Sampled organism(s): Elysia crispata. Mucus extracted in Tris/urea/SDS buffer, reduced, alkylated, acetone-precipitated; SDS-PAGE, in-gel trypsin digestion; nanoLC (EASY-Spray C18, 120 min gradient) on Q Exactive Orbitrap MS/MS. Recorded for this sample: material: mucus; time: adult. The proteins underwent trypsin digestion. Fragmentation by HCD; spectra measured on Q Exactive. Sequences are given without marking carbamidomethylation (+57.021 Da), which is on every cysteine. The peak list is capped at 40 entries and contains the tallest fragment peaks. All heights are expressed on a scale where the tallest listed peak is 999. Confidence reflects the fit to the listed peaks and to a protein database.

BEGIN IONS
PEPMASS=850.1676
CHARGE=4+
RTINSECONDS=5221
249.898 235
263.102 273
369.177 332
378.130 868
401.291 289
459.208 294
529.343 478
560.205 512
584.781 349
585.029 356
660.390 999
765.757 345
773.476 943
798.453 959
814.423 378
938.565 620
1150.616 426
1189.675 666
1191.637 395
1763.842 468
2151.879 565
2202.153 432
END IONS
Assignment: EAFDDAITDLEKLQESDCKDSTLIMQLLR [low, 60%]
Measured neutral mass: 3396.641 Da
Ion assignments: 401.291 y3 | 529.343 y4 | 660.390 y5 | 773.476 y6 | 1189.675 y10 | 560.205 b5-H2O | 378.130 int(FDD)